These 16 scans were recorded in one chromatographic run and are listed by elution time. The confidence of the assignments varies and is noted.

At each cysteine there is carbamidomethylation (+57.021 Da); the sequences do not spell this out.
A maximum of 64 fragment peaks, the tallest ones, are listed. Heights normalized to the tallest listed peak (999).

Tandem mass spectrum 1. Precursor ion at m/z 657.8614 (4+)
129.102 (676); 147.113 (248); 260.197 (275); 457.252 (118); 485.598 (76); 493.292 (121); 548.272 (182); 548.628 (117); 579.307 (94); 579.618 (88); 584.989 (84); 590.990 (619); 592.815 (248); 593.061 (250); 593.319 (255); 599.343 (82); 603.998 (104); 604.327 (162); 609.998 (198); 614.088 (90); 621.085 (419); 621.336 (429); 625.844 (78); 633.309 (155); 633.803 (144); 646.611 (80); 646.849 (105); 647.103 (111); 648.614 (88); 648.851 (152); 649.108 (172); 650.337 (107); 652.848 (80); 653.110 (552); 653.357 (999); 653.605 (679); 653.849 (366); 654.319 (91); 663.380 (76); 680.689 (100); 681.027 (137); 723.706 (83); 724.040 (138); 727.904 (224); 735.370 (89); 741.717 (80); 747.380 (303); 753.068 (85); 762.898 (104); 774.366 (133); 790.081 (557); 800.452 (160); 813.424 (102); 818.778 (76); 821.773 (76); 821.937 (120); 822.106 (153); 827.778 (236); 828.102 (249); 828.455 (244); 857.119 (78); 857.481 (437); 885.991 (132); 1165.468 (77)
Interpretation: no confident match
Precursor neutral mass: 2627.416 Da

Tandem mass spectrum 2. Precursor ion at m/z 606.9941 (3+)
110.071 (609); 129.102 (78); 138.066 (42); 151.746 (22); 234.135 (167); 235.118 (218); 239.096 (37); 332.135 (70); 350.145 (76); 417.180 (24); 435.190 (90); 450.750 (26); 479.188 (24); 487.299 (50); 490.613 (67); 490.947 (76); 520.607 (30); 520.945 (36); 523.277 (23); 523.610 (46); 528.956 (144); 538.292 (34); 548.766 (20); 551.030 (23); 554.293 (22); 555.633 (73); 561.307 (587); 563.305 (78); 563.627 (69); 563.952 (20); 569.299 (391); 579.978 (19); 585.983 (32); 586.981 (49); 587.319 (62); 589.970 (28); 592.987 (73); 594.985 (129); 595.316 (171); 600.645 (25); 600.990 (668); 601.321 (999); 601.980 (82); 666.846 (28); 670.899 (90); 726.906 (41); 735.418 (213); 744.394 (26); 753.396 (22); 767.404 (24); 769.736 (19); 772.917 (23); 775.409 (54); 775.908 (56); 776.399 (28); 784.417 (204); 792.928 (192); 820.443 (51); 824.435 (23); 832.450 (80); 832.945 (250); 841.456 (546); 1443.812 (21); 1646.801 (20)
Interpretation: HPDEVGKRRQEARGAL - good, 90%
Molecular formula: C75H127N29O24; Calculated monoisotopic mass: 1817.9609 Da; Precursor mass error: -0.2 ppm; Precursor neutral mass: 1817.960 Da
Peak identities: 487.299 = y(5) | 744.394 = y(7) | 450.750 = y(8) 2+ | 670.899 = y(12) 2+ | 735.418 = y(13) 2+ | 490.613 = y(13) 3+ | 792.928 = y(14) 2+ | 528.956 = y(14) 3+ | 841.456 = y(15) 2+ | 561.307 = y(15) 3+ | 235.118 = b(2) | 350.145 = b(3) | 479.188 = b(4) | 538.292 = b(9) 2+ | 666.846 = b(11) 2+ | 726.906 = y(13)-NH3 2+ | 784.417 = y(14)-NH3 2+ | 832.450 = y(15)-H2O 2+ | 832.945 = y(15)-NH3 2+ | 332.135 = b(3)-H2O | 600.990 = parent-H2O 3+ | 601.321 = parent-NH3 3+ | 110.071 = immonium H | 490.947 = y(13) 3+ isotope

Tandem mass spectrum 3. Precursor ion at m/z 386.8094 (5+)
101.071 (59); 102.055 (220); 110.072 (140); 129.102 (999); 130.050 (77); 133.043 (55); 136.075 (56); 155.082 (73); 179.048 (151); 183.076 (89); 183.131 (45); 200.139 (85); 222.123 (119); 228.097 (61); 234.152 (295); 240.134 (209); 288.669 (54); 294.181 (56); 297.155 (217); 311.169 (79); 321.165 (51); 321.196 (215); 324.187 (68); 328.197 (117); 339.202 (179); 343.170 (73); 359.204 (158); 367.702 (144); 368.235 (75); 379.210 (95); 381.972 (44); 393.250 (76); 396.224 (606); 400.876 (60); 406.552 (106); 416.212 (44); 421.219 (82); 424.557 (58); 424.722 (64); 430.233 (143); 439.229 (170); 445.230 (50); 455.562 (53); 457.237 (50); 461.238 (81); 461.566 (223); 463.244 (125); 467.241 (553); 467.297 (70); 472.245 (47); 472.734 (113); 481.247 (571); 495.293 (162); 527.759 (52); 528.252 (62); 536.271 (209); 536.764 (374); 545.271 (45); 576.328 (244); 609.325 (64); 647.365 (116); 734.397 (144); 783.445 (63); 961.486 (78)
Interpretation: unassigned
Precursor neutral mass: 1929.011 Da

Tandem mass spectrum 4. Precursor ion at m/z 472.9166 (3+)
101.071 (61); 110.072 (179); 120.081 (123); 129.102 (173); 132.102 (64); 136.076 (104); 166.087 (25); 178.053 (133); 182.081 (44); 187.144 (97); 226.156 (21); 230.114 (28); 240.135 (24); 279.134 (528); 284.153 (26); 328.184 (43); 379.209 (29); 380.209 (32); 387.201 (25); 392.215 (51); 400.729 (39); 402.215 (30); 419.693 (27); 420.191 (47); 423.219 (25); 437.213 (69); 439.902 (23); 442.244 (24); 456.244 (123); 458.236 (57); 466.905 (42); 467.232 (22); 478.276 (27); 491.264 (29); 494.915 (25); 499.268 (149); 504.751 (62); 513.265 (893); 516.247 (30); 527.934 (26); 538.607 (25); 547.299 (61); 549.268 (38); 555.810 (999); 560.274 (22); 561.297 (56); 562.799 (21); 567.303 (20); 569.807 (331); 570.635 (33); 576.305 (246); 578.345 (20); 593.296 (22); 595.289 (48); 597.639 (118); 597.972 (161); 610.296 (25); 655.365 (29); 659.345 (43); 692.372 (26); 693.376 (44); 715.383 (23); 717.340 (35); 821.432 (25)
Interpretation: RQVRDQQNLPY - good, 95%
Molecular formula: C60H97N21O19; Calculated monoisotopic mass: 1415.7270 Da; Precursor mass error: +0.7 ppm; Precursor neutral mass: 1415.728 Da
Peak identities: 182.081 = y(1) | 279.134 = y(2) | 392.215 = y(3) | 655.365 = b(5) | 328.184 = b(5) 2+ | 456.244 = b(7) 2+ | 513.265 = b(8) 2+ | 569.807 = b(9) 2+ | 504.751 = b(8)-NH3 2+ | 561.297 = b(9)-NH3 2+ | 101.071 = immonium Q | 136.076 = immonium Y

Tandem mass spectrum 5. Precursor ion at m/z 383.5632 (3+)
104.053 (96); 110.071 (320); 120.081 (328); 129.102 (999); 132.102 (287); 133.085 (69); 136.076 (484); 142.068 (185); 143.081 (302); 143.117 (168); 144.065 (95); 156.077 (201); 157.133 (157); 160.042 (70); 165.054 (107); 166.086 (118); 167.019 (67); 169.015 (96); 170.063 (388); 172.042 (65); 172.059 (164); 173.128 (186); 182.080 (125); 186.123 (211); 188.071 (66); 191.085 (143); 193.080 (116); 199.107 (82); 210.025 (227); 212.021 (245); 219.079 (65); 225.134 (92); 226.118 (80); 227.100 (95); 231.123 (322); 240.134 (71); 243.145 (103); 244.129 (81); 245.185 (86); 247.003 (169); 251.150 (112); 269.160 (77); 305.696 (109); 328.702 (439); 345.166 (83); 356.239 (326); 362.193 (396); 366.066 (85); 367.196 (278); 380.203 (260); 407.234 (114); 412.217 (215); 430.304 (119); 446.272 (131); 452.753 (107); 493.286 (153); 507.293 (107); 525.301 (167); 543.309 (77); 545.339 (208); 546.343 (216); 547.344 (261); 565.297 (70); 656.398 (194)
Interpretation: NKHLPEGKLL - firm, 98%
Molecular formula: C52H89N15O14; Calculated monoisotopic mass: 1147.6713 Da; Precursor mass error: -3.1 ppm; Precursor neutral mass: 1147.668 Da
Peak identities: 132.102 = y(1) | 245.185 = y(2) | 430.304 = y(4) | 656.398 = y(6) | 328.702 = y(6) 2+ | 243.145 = b(2) | 380.203 = b(3) | 493.286 = b(4) | 452.753 = b(8) 2+ | 225.134 = b(2)-H2O | 226.118 = b(2)-NH3 | 362.193 = b(3)-H2O | 412.217 = int(PEGK) | 525.301 = int(PEGKL) | 110.071 = immonium H

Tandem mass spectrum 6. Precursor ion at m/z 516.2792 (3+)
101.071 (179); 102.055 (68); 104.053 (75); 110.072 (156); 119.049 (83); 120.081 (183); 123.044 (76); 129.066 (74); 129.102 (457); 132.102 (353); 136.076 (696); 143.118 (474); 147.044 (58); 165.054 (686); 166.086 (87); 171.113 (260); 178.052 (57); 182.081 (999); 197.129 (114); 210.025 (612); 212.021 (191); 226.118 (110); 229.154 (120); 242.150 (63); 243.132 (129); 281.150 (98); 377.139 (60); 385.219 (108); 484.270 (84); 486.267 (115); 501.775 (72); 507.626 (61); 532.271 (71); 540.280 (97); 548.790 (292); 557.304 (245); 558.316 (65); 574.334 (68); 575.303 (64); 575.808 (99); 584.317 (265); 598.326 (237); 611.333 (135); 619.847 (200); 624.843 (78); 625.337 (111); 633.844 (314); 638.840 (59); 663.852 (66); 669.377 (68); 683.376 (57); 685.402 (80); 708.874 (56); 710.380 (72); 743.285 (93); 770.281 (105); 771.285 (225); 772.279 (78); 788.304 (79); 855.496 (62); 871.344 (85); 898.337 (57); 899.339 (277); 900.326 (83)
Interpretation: RSELAKGPQEVAVY - firm, 99%
Molecular formula: C68H111N19O22; Calculated monoisotopic mass: 1545.8151 Da; Precursor mass error: +0.4 ppm; Precursor neutral mass: 1545.816 Da
Peak identities: 182.081 = y(1) | 281.150 = y(2) | 486.267 = b(4) | 557.304 = b(5) | 685.402 = b(6) | 484.270 = b(9) 2+ | 548.790 = b(10) 2+ | 598.326 = b(11) 2+ | 633.844 = b(12) 2+ | 683.376 = b(13) 2+ | 540.280 = b(5)-NH3 | 624.843 = b(12)-H2O 2+ | 101.071 = immonium Q | 102.055 = immonium E | 136.076 = immonium Y

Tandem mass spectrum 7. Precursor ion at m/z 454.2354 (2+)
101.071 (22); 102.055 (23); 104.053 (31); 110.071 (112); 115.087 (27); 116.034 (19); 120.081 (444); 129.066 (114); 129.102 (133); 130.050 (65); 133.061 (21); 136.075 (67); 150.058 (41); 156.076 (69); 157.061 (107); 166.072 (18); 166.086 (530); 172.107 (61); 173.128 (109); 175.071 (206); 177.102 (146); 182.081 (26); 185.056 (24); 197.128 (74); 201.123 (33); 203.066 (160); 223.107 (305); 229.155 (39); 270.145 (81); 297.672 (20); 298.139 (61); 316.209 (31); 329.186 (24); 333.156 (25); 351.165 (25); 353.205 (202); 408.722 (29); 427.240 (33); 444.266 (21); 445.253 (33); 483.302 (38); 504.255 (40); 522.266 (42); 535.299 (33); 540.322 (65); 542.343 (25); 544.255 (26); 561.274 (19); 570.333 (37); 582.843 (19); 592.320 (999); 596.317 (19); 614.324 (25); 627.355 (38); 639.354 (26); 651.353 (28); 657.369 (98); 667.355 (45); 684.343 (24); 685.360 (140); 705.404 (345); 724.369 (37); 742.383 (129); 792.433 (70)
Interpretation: KGEKGNAGF - tentative, 50%
Precursor neutral mass: 906.456 Da
Peak identities: 166.086 = y(1) | 223.107 = y(2) | 614.324 = b(6) | 685.360 = b(7) | 742.383 = b(8) | 298.139 = b(3)-NH3 | 596.317 = b(6)-H2O | 667.355 = b(7)-H2O | 724.369 = b(8)-H2O | 657.369 = a(7) | 102.055 = immonium E | 120.081 = immonium F

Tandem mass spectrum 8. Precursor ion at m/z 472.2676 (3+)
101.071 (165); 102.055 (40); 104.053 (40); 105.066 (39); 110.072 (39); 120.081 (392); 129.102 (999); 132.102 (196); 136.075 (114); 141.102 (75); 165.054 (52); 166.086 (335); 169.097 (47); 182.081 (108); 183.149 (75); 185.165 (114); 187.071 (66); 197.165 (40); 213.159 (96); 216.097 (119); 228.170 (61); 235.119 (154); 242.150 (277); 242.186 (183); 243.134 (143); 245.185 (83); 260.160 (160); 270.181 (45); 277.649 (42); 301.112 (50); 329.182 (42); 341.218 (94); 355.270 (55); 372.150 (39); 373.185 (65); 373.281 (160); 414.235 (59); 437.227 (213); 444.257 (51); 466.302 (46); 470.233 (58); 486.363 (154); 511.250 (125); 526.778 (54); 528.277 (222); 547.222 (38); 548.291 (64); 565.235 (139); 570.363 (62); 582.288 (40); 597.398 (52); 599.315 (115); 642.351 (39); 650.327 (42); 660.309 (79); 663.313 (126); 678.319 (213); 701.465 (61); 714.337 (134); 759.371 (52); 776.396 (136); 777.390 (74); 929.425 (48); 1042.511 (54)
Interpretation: none found
Precursor neutral mass: 1413.781 Da

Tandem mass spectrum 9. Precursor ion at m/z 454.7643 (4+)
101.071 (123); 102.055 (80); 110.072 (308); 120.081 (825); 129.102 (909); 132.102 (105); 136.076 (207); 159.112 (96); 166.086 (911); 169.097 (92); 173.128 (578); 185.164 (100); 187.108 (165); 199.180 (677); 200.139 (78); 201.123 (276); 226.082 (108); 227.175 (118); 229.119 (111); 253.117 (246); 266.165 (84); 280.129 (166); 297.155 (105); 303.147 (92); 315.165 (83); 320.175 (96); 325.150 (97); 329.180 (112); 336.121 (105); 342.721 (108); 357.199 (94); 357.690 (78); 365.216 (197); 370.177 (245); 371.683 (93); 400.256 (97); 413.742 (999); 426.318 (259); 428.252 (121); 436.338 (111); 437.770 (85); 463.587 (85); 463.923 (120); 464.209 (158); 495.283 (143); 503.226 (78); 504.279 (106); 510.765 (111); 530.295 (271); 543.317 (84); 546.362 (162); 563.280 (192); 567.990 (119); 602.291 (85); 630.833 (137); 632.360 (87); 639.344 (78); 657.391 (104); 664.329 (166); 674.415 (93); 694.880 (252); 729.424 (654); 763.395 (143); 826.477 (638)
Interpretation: unassigned
Precursor neutral mass: 1815.028 Da

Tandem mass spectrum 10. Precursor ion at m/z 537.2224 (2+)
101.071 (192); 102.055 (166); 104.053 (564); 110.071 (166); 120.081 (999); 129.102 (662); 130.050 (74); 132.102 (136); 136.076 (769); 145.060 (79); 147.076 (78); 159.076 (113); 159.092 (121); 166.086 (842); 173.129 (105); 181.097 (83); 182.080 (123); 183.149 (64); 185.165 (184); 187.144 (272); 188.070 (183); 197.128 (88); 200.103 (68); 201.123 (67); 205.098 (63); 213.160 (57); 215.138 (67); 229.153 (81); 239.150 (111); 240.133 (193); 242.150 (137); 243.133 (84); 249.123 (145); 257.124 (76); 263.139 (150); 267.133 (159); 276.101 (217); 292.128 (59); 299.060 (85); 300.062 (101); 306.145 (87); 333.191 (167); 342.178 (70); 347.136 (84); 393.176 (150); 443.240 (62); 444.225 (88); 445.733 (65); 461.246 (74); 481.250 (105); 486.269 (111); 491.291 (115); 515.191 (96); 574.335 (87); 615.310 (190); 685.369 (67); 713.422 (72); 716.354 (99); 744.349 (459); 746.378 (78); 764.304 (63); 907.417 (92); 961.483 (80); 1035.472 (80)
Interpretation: SGMAANMSGTF - good, 90%
Molecular formula: C43H68N12O16S2; Calculated monoisotopic mass: 1072.4318 Da; Precursor mass error: -1.4 ppm; Precursor neutral mass: 1072.430 Da
Peak identities: 166.086 = y(1) | 267.133 = y(2) | 145.060 = b(2) | 276.101 = b(3) | 347.136 = b(4) | 249.123 = y(2)-H2O | 306.145 = y(3)-H2O | 393.176 = y(4)-H2O | 515.191 = b(6)-NH3 | 257.124 = int(AAN) | 104.053 = immonium M | 120.081 = immonium F

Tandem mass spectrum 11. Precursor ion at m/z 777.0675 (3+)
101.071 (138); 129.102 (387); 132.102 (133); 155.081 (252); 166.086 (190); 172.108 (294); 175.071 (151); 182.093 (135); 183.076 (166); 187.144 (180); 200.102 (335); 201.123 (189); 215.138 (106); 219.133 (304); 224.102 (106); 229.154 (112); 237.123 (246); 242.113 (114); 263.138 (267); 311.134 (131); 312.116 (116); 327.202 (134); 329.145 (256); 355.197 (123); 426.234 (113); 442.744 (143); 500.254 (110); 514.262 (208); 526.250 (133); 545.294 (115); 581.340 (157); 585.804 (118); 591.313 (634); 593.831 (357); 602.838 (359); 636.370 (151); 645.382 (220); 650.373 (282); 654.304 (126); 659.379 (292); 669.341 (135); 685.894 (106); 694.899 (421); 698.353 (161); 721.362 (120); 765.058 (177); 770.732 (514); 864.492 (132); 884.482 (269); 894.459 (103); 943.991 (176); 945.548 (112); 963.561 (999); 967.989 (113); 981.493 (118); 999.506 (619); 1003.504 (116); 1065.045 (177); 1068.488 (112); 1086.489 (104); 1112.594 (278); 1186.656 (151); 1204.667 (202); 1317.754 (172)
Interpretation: no confident match
Precursor neutral mass: 2328.181 Da
Part of the spectrum fits: TLKTHPSVVPGSIAF [z=2] - 166.086 = y(1) | 215.138 = b(2) | 237.123 = y(2) | 581.340 = b(5) | 591.313 = y(6) | 864.492 = b(8) | 963.561 = b(9) | 1204.667 = b(12) | 1317.754 = b(13)

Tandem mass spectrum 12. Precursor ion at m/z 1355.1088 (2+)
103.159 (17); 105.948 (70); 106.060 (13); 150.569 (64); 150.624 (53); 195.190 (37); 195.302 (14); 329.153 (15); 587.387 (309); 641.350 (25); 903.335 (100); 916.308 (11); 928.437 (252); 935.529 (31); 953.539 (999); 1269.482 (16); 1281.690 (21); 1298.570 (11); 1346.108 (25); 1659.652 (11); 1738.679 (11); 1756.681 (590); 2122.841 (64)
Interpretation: [Acetyl]-SSPQAPEDGQGCGDRGDPPGDLRSVL - tentative, 60%
Precursor neutral mass: 2708.203 Da
Peak identities: 587.387 = y(5) | 953.539 = y(9) | 1281.690 = y(12) | 928.437 = y(18) 2+ | 1756.681 = b(17) | 2122.841 = b(21) | 935.529 = y(9)-H2O | 1738.679 = b(17)-H2O | 1346.108 = parent-H2O 2+

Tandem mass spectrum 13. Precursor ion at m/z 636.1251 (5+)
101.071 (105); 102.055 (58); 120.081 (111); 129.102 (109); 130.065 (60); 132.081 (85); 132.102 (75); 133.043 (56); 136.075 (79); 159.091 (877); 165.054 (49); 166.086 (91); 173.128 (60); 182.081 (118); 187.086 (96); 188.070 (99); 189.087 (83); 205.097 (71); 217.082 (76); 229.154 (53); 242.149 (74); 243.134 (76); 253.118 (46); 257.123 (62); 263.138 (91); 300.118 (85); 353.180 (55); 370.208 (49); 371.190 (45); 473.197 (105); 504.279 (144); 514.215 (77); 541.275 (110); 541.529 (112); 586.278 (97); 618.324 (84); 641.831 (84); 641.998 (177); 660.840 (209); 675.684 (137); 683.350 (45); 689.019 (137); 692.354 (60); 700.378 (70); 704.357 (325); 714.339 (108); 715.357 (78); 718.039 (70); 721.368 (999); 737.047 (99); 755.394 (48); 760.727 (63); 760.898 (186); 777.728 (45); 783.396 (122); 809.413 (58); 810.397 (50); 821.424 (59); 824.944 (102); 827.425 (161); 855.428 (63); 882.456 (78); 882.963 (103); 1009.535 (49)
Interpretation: unknown
Precursor neutral mass: 3175.589 Da

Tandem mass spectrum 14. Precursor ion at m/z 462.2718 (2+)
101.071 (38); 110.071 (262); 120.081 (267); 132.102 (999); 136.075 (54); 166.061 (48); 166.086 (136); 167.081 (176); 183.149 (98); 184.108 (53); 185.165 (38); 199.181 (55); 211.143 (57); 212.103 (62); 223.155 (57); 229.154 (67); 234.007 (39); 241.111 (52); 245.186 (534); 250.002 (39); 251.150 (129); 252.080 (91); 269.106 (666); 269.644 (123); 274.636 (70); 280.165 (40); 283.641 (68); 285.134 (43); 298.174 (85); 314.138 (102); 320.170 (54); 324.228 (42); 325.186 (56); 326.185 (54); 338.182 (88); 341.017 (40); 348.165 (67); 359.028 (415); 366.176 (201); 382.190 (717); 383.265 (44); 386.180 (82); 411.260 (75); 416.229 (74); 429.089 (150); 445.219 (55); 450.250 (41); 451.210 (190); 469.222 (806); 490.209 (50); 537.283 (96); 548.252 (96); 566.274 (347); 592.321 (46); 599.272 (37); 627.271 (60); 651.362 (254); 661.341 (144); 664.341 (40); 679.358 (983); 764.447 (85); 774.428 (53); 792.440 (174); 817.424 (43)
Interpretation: MHLSPILL - good, 95%
Molecular formula: C43H74N10O10S; Calculated monoisotopic mass: 922.5310 Da; Precursor mass error: -2.1 ppm; Precursor neutral mass: 922.529 Da
Peak identities: 132.102 = y(1) | 245.186 = y(2) | 269.106 = b(2) | 382.190 = b(3) | 469.222 = b(4) | 566.274 = b(5) | 283.641 = b(5) 2+ | 679.358 = b(6) | 792.440 = b(7) | 451.210 = b(4)-H2O | 274.636 = b(5)-H2O 2+ | 661.341 = b(6)-H2O | 774.428 = b(7)-H2O | 241.111 = a(2) | 651.362 = a(6) | 764.447 = a(7) | 183.149 = int(PI-CO) | 211.143 = int(PI) | 223.155 = int(HL-CO) | 251.150 = int(HL) | 280.165 = int(LSP-H2O) | 298.174 = int(LSP) | 320.170 = int(HLS-H2O) | 324.228 = int(PIL) | 338.182 = int(HLS) | 411.260 = int(LSPI) | 110.071 = immonium H

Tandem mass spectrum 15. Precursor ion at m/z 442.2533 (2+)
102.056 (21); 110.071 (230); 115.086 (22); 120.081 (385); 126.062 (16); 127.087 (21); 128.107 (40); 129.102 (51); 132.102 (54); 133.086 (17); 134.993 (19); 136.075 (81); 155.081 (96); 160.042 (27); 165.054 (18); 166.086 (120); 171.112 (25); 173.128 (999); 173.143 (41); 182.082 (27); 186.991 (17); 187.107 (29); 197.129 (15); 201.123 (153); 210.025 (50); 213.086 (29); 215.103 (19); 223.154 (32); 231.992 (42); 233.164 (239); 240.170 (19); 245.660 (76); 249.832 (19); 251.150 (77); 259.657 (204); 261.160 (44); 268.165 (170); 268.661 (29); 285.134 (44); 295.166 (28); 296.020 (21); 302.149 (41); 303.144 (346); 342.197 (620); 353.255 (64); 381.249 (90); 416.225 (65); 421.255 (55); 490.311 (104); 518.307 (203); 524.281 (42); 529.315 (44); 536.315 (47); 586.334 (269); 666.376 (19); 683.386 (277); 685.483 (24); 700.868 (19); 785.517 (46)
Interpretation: SLPGILHF - firm, 98%
Molecular formula: C43H66N10O10; Calculated monoisotopic mass: 882.4963 Da; Precursor mass error: -4.9 ppm; Precursor neutral mass: 882.492 Da
Peak identities: 166.086 = y(1) | 303.144 = y(2) | 416.225 = y(3) | 529.315 = y(4) | 586.334 = y(5) | 683.386 = y(6) | 342.197 = y(6) 2+ | 201.123 = b(2) | 285.134 = y(2)-H2O | 173.128 = a(2) | 127.087 = int(PG-CO) | 155.081 = int(PG) | 171.112 = int(GI) | 223.154 = int(LH-CO) | 251.150 = int(LH) | 268.165 = int(LPG) | 381.249 = int(LPGI) | 421.255 = int(GILH) | 518.307 = int(PGILH) | 110.071 = immonium H | 120.081 = immonium F

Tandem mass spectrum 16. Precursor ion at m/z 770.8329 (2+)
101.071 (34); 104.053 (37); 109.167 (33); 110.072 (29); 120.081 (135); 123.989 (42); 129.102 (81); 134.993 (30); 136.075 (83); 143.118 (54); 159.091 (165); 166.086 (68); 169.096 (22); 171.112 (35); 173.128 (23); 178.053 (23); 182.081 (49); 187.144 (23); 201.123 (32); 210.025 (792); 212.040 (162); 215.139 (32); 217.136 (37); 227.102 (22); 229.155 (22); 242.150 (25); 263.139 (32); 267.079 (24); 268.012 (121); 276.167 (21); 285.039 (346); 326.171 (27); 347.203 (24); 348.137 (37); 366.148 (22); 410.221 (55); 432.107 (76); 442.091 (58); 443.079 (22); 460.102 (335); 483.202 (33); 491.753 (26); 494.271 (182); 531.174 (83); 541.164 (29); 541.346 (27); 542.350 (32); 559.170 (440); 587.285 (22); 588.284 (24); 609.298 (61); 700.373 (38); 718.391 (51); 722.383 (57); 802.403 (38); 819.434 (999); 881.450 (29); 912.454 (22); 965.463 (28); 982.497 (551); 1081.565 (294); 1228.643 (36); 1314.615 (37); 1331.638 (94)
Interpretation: unknown
Precursor neutral mass: 1539.651 Da

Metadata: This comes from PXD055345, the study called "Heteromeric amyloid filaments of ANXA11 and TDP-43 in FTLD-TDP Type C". Biological source: Homo sapiens. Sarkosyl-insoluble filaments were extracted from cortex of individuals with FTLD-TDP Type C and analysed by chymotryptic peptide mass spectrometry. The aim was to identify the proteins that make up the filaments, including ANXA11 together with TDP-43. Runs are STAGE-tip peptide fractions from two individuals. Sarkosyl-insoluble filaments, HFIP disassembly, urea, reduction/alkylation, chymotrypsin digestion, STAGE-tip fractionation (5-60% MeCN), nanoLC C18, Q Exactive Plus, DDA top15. Conditions of this sample: material: prefrontal cortex, sarkosyl-insoluble filament extract; clinical group: FTLD-TDP type C; extract: sarkosyl-insoluble, chymotrypsin digest; fraction: 2. The protease here was chymotrypsin. The instrument was Q Exactive Plus, and the fragmentation method was HCD.